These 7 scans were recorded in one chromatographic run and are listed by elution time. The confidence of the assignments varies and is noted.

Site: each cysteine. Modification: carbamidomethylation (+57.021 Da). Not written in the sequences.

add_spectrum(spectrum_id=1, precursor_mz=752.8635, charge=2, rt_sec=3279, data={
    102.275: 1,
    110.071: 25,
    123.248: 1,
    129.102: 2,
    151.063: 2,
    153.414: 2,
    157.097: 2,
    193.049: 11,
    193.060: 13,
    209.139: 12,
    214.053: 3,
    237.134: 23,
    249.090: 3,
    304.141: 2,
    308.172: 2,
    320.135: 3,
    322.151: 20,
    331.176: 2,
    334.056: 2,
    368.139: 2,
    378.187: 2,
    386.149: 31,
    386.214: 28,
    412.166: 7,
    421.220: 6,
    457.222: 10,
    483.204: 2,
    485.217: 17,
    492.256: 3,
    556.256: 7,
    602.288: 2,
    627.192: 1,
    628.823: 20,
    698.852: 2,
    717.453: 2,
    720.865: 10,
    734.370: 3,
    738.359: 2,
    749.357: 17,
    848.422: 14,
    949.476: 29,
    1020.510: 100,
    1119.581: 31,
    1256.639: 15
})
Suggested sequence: TM(ox)HVATVFTDGGPR
How sure: 0.99
From protein: Protein HEG homolog 1 (HEG1, Q9ULI3)
Protein's organism: Homo sapiens
Fragment annotation:
y10	1020.510
b3	386.149
y11	1119.581
y9	949.476
y4	386.214
imm(H)	110.071
int HV	237.134
y12^2	628.823
b3-CH4SO	322.151
y7	749.357
b4	485.217
y12	1256.639
y8	848.422
int HV-CO	209.139
p-CH4SO^2	720.865
a4	457.222
b5	556.256
b4-CH4SO	421.220
b5-CH4SO	492.256
b2	249.090
b3-H2O	368.139
y6	602.288
b7-H2O	738.359
int HVA	308.172

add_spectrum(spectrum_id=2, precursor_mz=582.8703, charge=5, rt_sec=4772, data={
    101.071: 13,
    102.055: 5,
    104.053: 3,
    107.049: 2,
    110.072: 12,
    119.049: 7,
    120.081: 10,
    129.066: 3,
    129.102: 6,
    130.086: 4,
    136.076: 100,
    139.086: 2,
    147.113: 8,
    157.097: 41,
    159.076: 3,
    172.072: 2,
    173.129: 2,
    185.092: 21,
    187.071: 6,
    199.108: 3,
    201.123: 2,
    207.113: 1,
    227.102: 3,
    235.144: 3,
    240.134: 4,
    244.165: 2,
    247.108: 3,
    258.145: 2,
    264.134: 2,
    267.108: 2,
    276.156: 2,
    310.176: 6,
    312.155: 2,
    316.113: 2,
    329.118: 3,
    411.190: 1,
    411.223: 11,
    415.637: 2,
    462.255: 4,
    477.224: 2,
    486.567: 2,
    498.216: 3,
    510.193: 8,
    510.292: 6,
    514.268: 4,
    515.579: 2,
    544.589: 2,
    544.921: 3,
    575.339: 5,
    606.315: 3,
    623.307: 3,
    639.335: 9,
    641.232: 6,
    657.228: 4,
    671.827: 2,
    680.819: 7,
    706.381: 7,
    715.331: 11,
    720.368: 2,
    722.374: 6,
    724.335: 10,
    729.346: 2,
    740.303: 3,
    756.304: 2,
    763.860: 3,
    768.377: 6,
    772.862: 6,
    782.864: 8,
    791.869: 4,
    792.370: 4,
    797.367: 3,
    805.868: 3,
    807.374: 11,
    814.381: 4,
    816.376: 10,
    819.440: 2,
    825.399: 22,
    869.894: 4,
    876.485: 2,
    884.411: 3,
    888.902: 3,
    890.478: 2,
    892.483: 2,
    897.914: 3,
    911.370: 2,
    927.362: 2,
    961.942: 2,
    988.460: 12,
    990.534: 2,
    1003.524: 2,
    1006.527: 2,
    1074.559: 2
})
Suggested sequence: SPPEISHGVVAHMSDSYQYGEEVTYK
How sure: 0.99
From protein: Complement factor H (CFH, P08603)
Protein's organism: Homo sapiens
Fragment annotation:
imm(Y)	136.076
a2	157.097
y7	825.399
b2	185.092
imm(Q)	101.071
y8	988.460
imm(H)	110.072
y3	411.223
b16^2	816.376
y5	639.335
y1	147.113
y6	768.377
int GE	187.071
y4	510.292
y1-H2O	129.102
b15^2	772.862
y2	310.176
imm(E)	102.055
y1-NH3	130.086
imm(M)	104.053
int PE	227.102
b17-H2O^2	888.902
int PE-CO	199.108
b16^3 iso1	544.921
int GE-CO	159.076
b12^2	606.315
b17^2	897.914
b15-H2O^2	763.860
int GEE	316.113
b3-H2O	264.134
b18^2	961.942
b16^3	544.589
int IS	201.123
b13^2	671.827
b15^3	515.579
int IS-CO	173.129
b11	1074.559
b10	1003.524
b4	411.190

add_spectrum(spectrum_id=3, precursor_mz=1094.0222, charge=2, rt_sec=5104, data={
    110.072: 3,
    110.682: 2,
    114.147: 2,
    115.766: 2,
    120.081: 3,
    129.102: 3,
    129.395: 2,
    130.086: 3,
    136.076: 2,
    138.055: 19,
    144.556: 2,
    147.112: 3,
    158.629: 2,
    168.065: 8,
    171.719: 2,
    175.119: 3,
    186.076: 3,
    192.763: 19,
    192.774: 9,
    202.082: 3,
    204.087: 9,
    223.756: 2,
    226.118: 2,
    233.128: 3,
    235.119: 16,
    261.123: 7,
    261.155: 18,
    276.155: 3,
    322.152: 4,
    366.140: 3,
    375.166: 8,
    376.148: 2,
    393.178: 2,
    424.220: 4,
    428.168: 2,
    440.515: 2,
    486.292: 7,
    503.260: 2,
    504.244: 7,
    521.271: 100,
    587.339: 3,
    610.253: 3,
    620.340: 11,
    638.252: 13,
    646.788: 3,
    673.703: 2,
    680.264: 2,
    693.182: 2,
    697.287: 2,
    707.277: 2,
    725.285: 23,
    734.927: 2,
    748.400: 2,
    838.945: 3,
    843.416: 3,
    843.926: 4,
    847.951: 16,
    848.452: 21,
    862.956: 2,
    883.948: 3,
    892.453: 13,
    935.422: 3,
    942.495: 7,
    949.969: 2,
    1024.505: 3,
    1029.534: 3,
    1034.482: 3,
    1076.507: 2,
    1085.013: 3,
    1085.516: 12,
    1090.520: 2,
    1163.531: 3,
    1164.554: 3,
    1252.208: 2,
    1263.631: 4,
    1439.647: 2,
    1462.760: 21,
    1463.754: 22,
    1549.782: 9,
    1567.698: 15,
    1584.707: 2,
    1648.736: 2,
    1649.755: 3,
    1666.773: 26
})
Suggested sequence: SSNN(deam)PHSPIVEEFQVPYNK
How sure: 0.95
From protein: Complement C1s subcomponent (C1S, P09871)
Protein's organism: Homo sapiens
Fragment annotation:
y4	521.271
b15	1666.773
b7	725.285
y12 iso1	1463.754
y12	1462.760
y2	261.155
int PH	235.119
b14	1567.698
y15^2	892.453
b6	638.252
p-NH3^2	1085.516
y5	620.340
y13	1549.782
int PYN	375.166
y4-NH3	504.244
int PY	261.123
y14^2	843.926
int PHS	322.152
y3	424.220
b10	1034.482
b11	1163.531
b12^2	646.788
y1-H2O	129.102
b15-NH3	1649.755
p-H2O^2	1085.013
y1-NH3	130.086
y15-NH3^2	883.948
b9	935.422
int PY-CO	233.128
y1	147.112
a6	610.253
imm(H)	110.072
y8	1024.505
int SN	202.082
imm(F)	120.081
a7	697.287
b7-H2O	707.277
y6	748.400
y16^2	949.969
b13	1439.647
y4-H2O	503.260
imm(Y)	136.076

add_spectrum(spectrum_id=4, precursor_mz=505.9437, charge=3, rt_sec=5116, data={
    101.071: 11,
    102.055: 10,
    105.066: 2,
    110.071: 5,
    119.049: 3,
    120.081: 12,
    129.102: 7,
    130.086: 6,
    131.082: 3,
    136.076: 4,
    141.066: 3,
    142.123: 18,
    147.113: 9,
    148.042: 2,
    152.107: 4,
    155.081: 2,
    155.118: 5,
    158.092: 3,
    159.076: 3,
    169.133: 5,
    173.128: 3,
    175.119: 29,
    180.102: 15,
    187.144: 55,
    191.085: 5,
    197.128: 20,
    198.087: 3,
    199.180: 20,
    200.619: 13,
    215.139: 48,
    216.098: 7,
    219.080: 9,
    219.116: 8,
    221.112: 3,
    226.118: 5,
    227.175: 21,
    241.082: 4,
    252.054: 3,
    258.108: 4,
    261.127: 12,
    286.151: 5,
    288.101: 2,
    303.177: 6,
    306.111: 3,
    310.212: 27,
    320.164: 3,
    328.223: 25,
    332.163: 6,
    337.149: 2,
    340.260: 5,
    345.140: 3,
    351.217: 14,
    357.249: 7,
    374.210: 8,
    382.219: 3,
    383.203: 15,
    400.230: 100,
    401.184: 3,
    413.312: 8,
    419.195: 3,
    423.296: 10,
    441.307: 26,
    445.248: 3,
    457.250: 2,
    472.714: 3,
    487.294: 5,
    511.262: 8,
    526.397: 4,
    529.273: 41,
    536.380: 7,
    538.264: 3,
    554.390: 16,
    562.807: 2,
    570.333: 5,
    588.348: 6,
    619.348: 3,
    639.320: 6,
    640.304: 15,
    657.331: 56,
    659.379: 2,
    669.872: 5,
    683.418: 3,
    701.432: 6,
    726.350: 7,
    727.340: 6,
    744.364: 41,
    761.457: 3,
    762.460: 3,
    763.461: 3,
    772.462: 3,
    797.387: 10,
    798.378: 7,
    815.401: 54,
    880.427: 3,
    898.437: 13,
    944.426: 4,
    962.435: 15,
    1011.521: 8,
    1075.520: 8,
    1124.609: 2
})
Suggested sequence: ITLLLM(ox)ASQEPQR
How sure: 0.99
From protein: von Willebrand factor (VWF, P04275)
Protein's organism: Homo sapiens
Fragment annotation:
y3	400.230
y5	657.331
a2	187.144
y7	815.401
b2	215.139
y6	744.364
y4	529.273
y1	175.119
b3-H2O	310.212
b4	441.307
b3	328.223
int LL	227.175
int LL-CO	199.180
b2-H2O	197.128
b5	554.390
y8	962.435
y3-NH3	383.203
y5-NH3	640.304
y8-CH4SO	898.437
y3^2	200.619
int LM(ox)	261.127
imm(Q)	101.071
b4-H2O	423.296
imm(E)	102.055
y7-H2O	797.387
int M(ox)A	219.080
y9-CH4SO	1011.521
a4	413.312
y4-H2O	511.262
y9	1075.520
int LLM(ox)	374.210
b5-H2O	536.380
int SQ	216.098
y6-H2O	726.350
y7-NH3	798.378
y5-H2O	639.320
y2	303.177
y6-NH3	727.340
b6	701.432
int LM(ox)A	332.163
int LLL	340.260
int LLLM(ox)	487.294
y2-NH3	286.151
int M(ox)A-CO	191.085
int PQ	226.118
int QE	258.108
y8-H2O	944.426
a5	526.397
y5-H2O^2	320.164
int AS	159.076
y8-H2O^2	472.714
int LM(ox)AS	419.195
b6-H2O	683.418
y9^2	538.264
int AS-CO	131.082
y3-H2O	382.219
b7	772.462
int LLM(ox)A	445.248
y1-NH3	158.092
int SQE	345.140
int M(ox)AS	306.111
int SQ-H2O	198.087
int AS-H2O	141.066
y10-CH4SO	1124.609
int M(ox)AS-H2O	288.101

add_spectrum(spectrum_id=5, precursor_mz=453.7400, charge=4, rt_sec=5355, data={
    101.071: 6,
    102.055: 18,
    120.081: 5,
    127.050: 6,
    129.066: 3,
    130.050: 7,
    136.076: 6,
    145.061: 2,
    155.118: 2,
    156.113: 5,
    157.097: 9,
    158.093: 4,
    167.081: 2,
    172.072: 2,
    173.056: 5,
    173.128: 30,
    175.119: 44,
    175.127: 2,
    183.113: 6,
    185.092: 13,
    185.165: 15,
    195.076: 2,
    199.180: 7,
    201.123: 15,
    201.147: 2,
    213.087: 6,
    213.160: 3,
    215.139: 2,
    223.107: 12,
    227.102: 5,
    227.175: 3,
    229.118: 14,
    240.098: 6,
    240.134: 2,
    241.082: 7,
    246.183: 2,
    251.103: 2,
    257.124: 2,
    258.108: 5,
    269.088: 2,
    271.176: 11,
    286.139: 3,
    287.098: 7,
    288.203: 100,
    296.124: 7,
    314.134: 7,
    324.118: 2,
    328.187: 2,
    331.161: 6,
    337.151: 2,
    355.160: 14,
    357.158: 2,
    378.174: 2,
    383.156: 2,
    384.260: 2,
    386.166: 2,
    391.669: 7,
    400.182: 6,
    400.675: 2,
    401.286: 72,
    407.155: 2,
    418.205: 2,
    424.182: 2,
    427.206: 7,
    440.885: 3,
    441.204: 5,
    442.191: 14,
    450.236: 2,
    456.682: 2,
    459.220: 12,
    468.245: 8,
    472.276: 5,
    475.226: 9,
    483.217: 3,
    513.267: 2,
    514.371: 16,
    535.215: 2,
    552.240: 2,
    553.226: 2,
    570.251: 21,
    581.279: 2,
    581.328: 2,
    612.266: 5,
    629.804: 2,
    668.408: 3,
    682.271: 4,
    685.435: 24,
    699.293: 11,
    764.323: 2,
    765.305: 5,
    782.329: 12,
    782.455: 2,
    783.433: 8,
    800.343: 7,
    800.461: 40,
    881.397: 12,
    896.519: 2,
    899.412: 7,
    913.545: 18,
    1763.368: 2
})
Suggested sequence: SPEQQETVLDGNLIIR
How sure: 0.90
From protein: Inter-alpha-trypsin inhibitor heavy chain H4 (ITIH4, Q14624)
Protein's organism: Homo sapiens
Fragment annotation:
y2	288.203
y3	401.286
y1	175.119
y7	800.461
int TV-CO	173.128
y6	685.435
b5	570.251
y8	913.545
imm(E)	102.055
y4	514.371
int TV	201.123
int VL-CO	185.165
int LD	229.118
int PEQ	355.160
b4	442.191
b2	185.092
b8-H2O	881.397
b7-H2O	782.329
b6	699.293
y2-NH3	271.176
a2	157.097
y7-NH3	783.433
int LI-CO	199.180
b3-H2O	296.124
b3	314.134
b8	899.412
b7	800.343
int DGN	287.098
imm(Q)	101.071
int TV-H2O	183.113
int LDGN	400.182
int EQ-H2O	240.098
int DG	173.056
int EQ	258.108
int PEQQE	612.266
int PE	227.102
b6-NH3	682.271
y1-NH3	158.093
y6-NH3	668.408
int PEQQ	483.217
int LI	227.175
a3	286.139
int VL	213.160
int PEQ-H2O	337.151
int VLD	328.187
int GN	172.072
b5-H2O	552.240
int DG-CO	145.061
y8-NH3	896.519
y7-H2O	782.455
y3-NH3	384.260
int EQQ	386.166
b5-NH3	553.226
int QQ	257.124
y3^2	201.147
b4-H2O	424.182
b2-H2O	167.081

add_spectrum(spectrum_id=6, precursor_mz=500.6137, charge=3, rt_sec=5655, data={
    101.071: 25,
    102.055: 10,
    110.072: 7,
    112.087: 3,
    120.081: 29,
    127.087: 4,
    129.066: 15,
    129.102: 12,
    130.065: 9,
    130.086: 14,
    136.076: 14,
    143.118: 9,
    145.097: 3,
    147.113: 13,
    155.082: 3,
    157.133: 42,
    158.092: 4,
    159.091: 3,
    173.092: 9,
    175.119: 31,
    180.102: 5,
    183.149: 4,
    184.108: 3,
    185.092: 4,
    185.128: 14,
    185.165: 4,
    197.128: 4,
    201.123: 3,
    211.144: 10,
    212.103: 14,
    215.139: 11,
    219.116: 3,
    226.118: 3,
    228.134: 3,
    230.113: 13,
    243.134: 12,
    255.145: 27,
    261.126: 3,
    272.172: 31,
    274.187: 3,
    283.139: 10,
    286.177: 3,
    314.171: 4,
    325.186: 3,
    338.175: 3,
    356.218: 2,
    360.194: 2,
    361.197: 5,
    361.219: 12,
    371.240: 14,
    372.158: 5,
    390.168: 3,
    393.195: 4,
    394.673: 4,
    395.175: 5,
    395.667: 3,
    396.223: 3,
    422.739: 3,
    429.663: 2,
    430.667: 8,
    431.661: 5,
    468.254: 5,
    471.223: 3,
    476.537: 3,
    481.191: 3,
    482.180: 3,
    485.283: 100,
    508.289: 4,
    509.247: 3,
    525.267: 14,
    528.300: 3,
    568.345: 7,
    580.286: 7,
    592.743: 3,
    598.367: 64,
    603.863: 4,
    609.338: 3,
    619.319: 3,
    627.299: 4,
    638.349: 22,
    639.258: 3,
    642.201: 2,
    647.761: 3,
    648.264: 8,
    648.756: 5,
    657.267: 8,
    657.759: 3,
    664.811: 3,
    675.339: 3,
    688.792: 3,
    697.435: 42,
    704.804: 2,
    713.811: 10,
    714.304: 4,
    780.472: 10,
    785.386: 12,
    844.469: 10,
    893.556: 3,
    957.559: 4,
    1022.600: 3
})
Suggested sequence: GATALELM(ox)VLNVPR
How sure: 0.99
From protein: Coagulation factor VII (F7, P08709)
Protein's organism: Homo sapiens
Fragment annotation:
y4	485.283
y5	598.367
int AL-CO	157.133
y6	697.435
y1	175.119
y2	272.172
y2-NH3	255.145
a2	101.071
b7-H2O	638.349
b2	129.066
b3-H2O	212.103
y3	371.240
int AL	185.128
b6-H2O	525.267
b3	230.113
b8-H2O	785.386
int LE	243.134
int LE-CO	215.139
imm(E)	102.055
b4-H2O	283.139
y7-CH4SO	780.472
y7	844.469
int AT	173.092
int ELM(ox)-H2O	372.158
y4-NH3	468.254
int ALE	314.171
y8	957.559
y1-NH3	158.092
int VP	197.128
y9-CH4SO	1022.600
int ELM(ox)	390.168
b5-H2O	396.223
y8-CH4SO	893.556
int LM(ox)	261.126
imm(R-NH3)	112.087
y7^2	422.739
int AT-CO	145.097
int AT-H2O	155.082
int LN	228.134
int TAL	286.177
int LEL	356.218
int LM(ox)V	360.194

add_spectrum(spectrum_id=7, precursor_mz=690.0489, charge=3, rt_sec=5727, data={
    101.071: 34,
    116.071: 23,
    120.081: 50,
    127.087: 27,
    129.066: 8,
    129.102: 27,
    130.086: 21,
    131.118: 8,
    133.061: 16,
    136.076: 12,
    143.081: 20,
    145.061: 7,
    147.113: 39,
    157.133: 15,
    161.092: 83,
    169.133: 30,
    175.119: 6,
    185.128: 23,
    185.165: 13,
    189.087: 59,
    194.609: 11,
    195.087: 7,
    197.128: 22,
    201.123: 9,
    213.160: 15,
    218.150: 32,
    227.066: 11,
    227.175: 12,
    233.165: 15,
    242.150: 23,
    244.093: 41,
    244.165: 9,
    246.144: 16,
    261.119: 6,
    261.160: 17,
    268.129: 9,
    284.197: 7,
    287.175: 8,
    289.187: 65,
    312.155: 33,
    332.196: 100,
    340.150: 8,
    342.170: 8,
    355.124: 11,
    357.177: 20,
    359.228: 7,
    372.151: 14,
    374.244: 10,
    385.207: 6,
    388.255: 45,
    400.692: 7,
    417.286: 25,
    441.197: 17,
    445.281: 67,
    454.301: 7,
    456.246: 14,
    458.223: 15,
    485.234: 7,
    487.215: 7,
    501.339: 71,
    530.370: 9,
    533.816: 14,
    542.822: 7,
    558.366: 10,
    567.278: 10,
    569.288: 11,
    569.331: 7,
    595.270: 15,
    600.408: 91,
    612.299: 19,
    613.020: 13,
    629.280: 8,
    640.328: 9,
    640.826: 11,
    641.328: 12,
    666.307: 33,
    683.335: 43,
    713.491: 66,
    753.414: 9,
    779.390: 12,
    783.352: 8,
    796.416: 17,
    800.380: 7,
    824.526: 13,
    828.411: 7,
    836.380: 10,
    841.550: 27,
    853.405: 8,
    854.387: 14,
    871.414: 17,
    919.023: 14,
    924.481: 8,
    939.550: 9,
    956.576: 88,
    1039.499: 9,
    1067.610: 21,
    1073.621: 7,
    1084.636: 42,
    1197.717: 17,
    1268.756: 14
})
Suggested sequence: TSPVDEK(carb)ALQDQLVLVAAK
How sure: 0.75
Runners-up: (carb)-TSPVDEKALQDQLVLVAAK, probability 0.25
From protein: Angiotensinogen (AGT, P01019)
Protein's organism: Homo sapiens
Fragment annotation for the leading candidate:
y6	600.408
y9	956.576
a2	161.092
y5	501.339
y7	713.491
y3	289.187
b2	189.087
y4	388.255
int PVDEK(carb)A	683.335
y10	1084.636
int QD	244.093
y1	147.113
imm(Q)	101.071
int PVD	312.155
y2	218.150
int PV-CO	169.133
y8	841.550
y1-H2O	129.102
int AL	185.128
int LQ	242.150
int PV	197.128
y1-NH3	130.086
y10-NH3	1067.610
int AA	143.081
int LQD	357.177
int PVDEK(carb)	612.299
y11	1197.717
b8	871.414
int PVDE	441.197
int AL-CO	157.133
int LV	213.160
int DQLV	456.246
b8-NH3	854.387
int QDQ	372.151
y10-H2O^2	533.816
y12	1268.756
y8-NH3	824.526
int LV-CO	185.165
y2-NH3	201.123
b3-H2O	268.129
y9-NH3	939.550
b7-NH3	783.352
b6	629.280
b8-H2O	853.405
int LQDQ	485.234
int DEK(carb)A	487.215
int LVA	284.197
b7^2	400.692
b7	800.380
int QLVL	454.301
y10^2	542.822
b4	385.207

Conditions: Origin (species): Homo sapiens. Recorded for this sample: extract: depleted plasma, basic reversed-phase peptide fraction; fraction: 7. Proteins were subjected to digestion with trypsin. Precursors were fragmented using HCD.